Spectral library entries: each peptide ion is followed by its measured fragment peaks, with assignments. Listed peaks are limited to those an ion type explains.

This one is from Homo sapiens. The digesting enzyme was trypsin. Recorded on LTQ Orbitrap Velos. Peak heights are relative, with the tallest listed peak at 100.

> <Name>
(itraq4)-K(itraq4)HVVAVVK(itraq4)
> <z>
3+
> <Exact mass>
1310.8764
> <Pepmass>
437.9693
110.072 = 34.2 <H immonium>
171.114 = 7.5 <internal VA>
270.184 = 10.5 <internal VVA>
277.689 = 74.5 <b(2)++>
291.218 = 91.1 <y(1)>
327.224 = 88.6 <b(3)++>
376.759 = 48.9 <b(4)++>
390.287 = 89.1 <y(2)>
412.277 = 44.1 <b(5)++>
489.356 = 46.3 <y(3)>
554.370 = 47.8 <b(2)>
560.394 = 100.0 <y(4)>
659.463 = 73.2 <y(5)>
$$$$
ID confidence: firm

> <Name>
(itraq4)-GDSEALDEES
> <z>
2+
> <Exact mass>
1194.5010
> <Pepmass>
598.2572
102.054 = 22.1 <E immonium>
106.049 = 16.8 <y(1)>
145.108 = 29.1 <whole tag>
202.130 = 5.5 <b(1)>
217.081 = 54.8 <y(2)-H2O>
229.117 = 8.6 <internal LD>
241.081 = 16.0 <internal EE-H2O>
245.076 = 22.5 <internal DE>
259.091 = 5.1 <internal EE>
317.156 = 40.1 <b(2)>
376.193 = 7.9 <a(3)>
386.178 = 12.6 <b(3)-H2O>
404.188 = 23.2 <b(3)>
505.236 = 17.5 <a(4)>
515.220 = 20.0 <b(4)-H2O>
533.230 = 92.4 <b(4)>
576.273 = 9.1 <a(5)>
586.257 = 9.7 <b(5)-H2O>
604.268 = 100.0 <b(5)>
717.351 = 8.6 <b(6)>
832.377 = 19.0 <b(7)>
$$$$
ID confidence: firm

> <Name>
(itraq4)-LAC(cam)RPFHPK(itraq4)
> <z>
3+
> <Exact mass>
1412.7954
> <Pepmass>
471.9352
110.070 = 43.7 <H immonium>
258.192 = 5.5 <b(1)>
291.213 = 42.6 <y(1)>
323.184 = 6.7 <b(4)++>
388.265 = 100.0 <y(2)>
466.261 = 15.8 <precursor-NH3+++>
513.771 = 10.3 <b(7)++>
578.809 = 34.1 <y(8)++>
628.333 = 10.4 <b(4)-NH3>
$$$$
ID confidence: firm

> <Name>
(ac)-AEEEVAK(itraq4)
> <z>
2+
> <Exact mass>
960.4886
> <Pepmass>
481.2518
102.055 = 41.5 <E immonium>
231.098 = 13.7 <internal EE-CO>
241.082 = 61.2 <internal EE-H2O>
243.098 = 30.7 <b(2)>
259.093 = 53.1 <internal EE>
291.216 = 83.2 <y(1)>
345.226 = 2.0 <y(2)-NH3>
362.253 = 100.0 <y(2)>
370.125 = 5.9 <internal EEE-H2O>
372.141 = 8.1 <b(3)>
388.136 = 2.8 <internal EEE>
461.321 = 38.5 <y(3)>
572.354 = 12.4 <y(4)-H2O>
590.364 = 12.6 <y(4)>
701.398 = 3.0 <y(5)-H2O>
719.406 = 2.7 <y(5)>
$$$$
ID confidence: firm

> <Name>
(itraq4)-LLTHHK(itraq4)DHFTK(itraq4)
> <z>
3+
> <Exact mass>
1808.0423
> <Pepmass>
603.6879
110.071 = 34.7 <H immonium>
145.109 = 54.6 <whole tag>
230.199 = 16.0 <a(1)>
258.195 = 17.9 <b(1)>
291.216 = 9.4 <y(1)>
392.264 = 46.2 <y(2)>
454.316 = 39.1 <b(3)-H2O>
472.326 = 18.9 <b(3)>
509.825 = 18.0 <b(6)++>
525.292 = 19.5 <internal HK(itraq4)D>
532.313 = 37.4 <y(6)++>
539.333 = 57.1 <y(3)>
567.339 = 77.2 <b(7)++>
581.391 = 17.3 <a(4)>
591.377 = 9.1 <b(4)-H2O>
591.835 = 8.5 <y(7)-H2O++>
597.687 = 32.4 <precursor-H2O+++>
600.842 = 75.0 <y(7)++>
609.386 = 15.2 <b(4)>
635.868 = 15.1 <b(8)++>
658.379 = 8.7 <y(4)-H2O>
662.352 = 15.1 <internal HHK(itraq4)D>
669.371 = 44.4 <y(8)++>
676.392 = 100.0 <y(4)>
710.888 = 8.4 <y(9)-H2O++>
718.453 = 8.4 <a(5)>
719.896 = 41.8 <y(9)++>
746.448 = 9.0 <b(5)>
776.437 = 40.6 <y(10)++>
791.419 = 30.5 <y(5)>
$$$$
ID confidence: firm

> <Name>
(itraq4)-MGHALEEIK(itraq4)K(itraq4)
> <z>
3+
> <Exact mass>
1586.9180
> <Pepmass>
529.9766
110.071 = 60.4 <H immonium>
145.107 = 70.1 <whole tag>
195.087 = 43.3 <internal GH>
209.103 = 21.2 <internal HA>
235.618 = 20.3 <b(3)++>
248.154 = 20.5 <a(1)>
266.124 = 39.8 <internal GHA>
271.137 = 26.8 <b(4)++>
276.149 = 23.0 <b(1)>
291.214 = 92.3 <y(1)>
338.751 = 65.9 <y(3)++>
394.266 = 22.0 <y(4)-H2O++>
403.272 = 42.6 <y(4)++>
442.234 = 45.4 <a(3)>
467.792 = 39.6 <y(5)++>
470.229 = 68.7 <b(3)>
523.975 = 38.3 <precursor-H2O+++>
524.340 = 49.4 <y(6)++>
541.265 = 74.3 <b(4)>
559.853 = 100.0 <y(7)++>
563.411 = 77.5 <y(2)>
628.383 = 60.2 <y(8)++>
654.351 = 28.7 <b(5)>
656.894 = 97.4 <y(9)++>
676.495 = 45.5 <y(3)>
783.392 = 25.3 <b(6)>
805.536 = 46.2 <y(4)>
934.577 = 39.0 <y(5)>
1047.663 = 23.4 <y(6)>
1118.698 = 31.8 <y(7)>
$$$$
ID confidence: firm